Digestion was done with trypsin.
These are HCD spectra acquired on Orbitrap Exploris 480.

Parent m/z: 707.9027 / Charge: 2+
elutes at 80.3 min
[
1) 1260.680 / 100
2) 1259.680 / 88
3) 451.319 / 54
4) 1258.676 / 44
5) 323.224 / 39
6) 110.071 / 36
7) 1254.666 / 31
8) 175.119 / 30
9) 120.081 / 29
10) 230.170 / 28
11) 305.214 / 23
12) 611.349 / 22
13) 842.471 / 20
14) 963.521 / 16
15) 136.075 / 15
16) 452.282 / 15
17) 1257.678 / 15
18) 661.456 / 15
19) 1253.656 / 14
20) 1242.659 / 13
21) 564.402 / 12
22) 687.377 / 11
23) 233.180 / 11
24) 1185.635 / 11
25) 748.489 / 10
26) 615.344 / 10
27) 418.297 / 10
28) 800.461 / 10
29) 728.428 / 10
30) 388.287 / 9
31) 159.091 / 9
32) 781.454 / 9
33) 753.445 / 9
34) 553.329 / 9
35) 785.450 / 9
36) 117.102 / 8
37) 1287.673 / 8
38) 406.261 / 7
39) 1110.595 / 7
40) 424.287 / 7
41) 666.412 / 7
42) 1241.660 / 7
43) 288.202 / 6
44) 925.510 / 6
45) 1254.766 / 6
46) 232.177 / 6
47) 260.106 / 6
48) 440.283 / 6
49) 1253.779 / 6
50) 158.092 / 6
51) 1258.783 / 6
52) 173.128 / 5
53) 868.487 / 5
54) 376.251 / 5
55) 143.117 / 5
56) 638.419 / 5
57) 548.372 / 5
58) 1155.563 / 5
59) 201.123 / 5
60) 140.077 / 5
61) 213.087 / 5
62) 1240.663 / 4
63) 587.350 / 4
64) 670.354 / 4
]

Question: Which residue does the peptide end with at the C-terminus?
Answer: R, that is, arginine.

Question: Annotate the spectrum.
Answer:
- immonium F, 120.081
- immonium Y, 136.075
- y1-NH3, 158.092
- y1, 175.119
- y2, 288.202
- cleaved tag, 305.214
- a1, 424.287
- b1, 452.282
- a2, 587.350
- b2, 615.344
- y7-NH3, 670.354
- y7, 687.377
- b3, 728.428
- b4, 785.450
- y8, 800.461
- b5, 842.471
- y9, 963.521

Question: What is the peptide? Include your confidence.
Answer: [+304.2071]-FYLGGPTSIR [0.99]

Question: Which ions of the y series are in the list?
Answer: y1, y2, y7, y8 and y9.